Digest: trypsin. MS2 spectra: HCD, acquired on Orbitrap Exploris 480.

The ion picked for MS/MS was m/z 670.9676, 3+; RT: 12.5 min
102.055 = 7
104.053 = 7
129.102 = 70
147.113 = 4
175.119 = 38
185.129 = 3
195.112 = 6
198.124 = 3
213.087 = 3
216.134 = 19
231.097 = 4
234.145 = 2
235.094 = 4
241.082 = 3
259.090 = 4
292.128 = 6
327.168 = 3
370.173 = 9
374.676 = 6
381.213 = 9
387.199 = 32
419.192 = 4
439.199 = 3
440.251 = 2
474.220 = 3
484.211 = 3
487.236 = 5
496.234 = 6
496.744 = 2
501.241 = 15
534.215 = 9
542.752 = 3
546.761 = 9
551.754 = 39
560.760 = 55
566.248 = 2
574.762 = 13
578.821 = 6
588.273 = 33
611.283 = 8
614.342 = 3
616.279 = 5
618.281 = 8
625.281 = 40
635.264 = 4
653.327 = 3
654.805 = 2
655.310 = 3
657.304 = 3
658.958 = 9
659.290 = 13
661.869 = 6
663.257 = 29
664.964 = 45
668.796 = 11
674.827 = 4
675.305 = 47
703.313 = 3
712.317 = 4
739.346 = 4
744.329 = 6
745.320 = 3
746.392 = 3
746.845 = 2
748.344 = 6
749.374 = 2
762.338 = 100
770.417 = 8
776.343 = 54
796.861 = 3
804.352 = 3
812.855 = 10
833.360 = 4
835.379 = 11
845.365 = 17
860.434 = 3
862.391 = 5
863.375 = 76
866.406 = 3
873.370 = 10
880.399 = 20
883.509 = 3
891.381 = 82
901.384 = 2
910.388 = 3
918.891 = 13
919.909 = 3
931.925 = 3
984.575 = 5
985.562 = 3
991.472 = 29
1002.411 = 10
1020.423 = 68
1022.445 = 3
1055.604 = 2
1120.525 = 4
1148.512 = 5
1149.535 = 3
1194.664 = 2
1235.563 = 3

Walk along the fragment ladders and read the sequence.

The neutral mass calculated from the precursor m/z 670.9676 and charge 3+ is 2009.881 Da.

y-ion series, C-terminus onward, starting at 19.018 (water plus a proton):
y1 175.119: +156.101 = R
y3 387.199: +212.080 = maybe D + P; order not shown
y4 501.241: +114.042 = N
y5 588.273: +87.032 = S
y6 675.305: +87.032 = S
y7 762.338: +87.033 = S
y8 891.381: +129.043 = E
y9 1020.423: +129.042 = E
y10 1148.512: +128.089 = K
y11 1235.563: +87.051 = S
Whole peptide (MH+) minus the last y ion: 775.33 = a gap that this step does not resolve

The b series is read from the N-terminus and starts from a proton (1.007):
b? 419.192: +418.185 = a gap that this step does not resolve
b? 534.215: +115.023 = D
b? 663.257: +129.042 = E
b? 776.343: +113.086 = L/I
b? 863.375: +87.032 = S
b? 991.472: +128.097 = K
b? 1120.525: +129.053 = E

Together the steps give [418.185]DELSKEESSSN[212.080]R, with each open stretch written as its mass. Any L could be I.

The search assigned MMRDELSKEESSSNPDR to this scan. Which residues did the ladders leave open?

MMR weighs 418.182, for the gap of 418.185.
PD weighs 212.080, for the gap of 212.080.
Whole peptide: calculated 2009.878 Da, measured 2009.881.

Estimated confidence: confident, 99%
Annotated peaks:
175.119 → y(1)
387.199 → y(3)
501.241 → y(4)
588.273 → y(5)
675.305 → y(6)
762.338 → y(7)
891.381 → y(8)
1020.423 → y(9)
1148.512 → y(10)
574.762 → y(10)²⁺
1235.563 → y(11)
618.281 → y(11)²⁺
674.827 → y(12)²⁺
739.346 → y(13)²⁺
796.861 → y(14)²⁺
419.192 → b(3)
534.215 → b(4)
663.257 → b(5)
776.343 → b(6)
863.375 → b(7)
991.472 → b(8)
496.234 → b(8)²⁺
1120.525 → b(9)
560.760 → b(9)²⁺
625.281 → b(10)²⁺
668.796 → b(11)²⁺
712.317 → b(12)²⁺
812.855 → b(14)²⁺
918.891 → b(16)²⁺
370.173 → y(3)-NH3
484.211 → y(4)-NH3
744.329 → y(7)-H2O
745.320 → y(7)-NH3
873.370 → y(8)-H2O
1002.411 → y(9)-H2O
566.248 → y(10)-NH3²⁺
845.365 → b(7)-H2O
487.236 → b(8)-H2O²⁺
551.754 → b(9)-H2O²⁺
616.279 → b(10)-H2O²⁺
703.313 → b(12)-H2O²⁺
910.388 → b(16)-NH3²⁺
235.094 → a(2)
635.264 → a(5)
748.344 → a(6)
835.379 → a(7)
664.964 → precursor-H2O³⁺
198.124 → int(SK-H2O)
213.087 → int(PD)
216.134 → int(SK)
231.097 → int(EE-CO)
241.082 → int(EE-H2O)
259.090 → int(EE)
474.220 → int(SKEE)
102.055 → immonium E
104.053 → immonium M